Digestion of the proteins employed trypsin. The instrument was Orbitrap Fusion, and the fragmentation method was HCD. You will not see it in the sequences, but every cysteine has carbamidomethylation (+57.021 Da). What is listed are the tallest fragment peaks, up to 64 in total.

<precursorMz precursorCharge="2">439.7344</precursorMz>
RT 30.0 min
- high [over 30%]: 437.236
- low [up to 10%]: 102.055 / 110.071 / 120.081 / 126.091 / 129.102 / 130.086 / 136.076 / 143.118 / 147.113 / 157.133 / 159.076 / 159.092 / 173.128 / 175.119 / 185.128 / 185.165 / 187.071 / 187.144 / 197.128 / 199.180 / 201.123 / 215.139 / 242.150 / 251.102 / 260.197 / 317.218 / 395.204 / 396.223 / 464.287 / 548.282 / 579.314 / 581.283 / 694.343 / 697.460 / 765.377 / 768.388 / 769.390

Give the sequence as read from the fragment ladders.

The precursor's neutral mass is 877.454 Da, given m/z 439.7344 and charge 2+.

The y series is read from the C-terminus and starts from water plus a proton (19.018):
y1 147.113: +128.095 = K
y2 260.197: +113.084 = L/I
y3 317.218: +57.021 = G
y4 464.287: +147.069 = F
y5 579.314: +115.027 = D
y6 694.343: +115.029 = D
y7 765.377: +71.034 = A
Delta mass, final y ion to intact peptide (MH+): 113.08 = L/I

The match is the peptide IADDFGIK. Its calculated mass is 877.455 Da. The masses do not tell L from I, so that choice is not read from the ladders.

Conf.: 0.99
Fragment annotation:
- 120.081: Imm-F
- 129.102: y1-H2O
- 147.113: y1
- 157.133: a2
- 765.377: y7
- 130.086: y1-NH3
- 464.287: y4
- 185.128: b2
- 694.343: y6
- 260.197: y2
- 317.218: y3
- 579.314: y5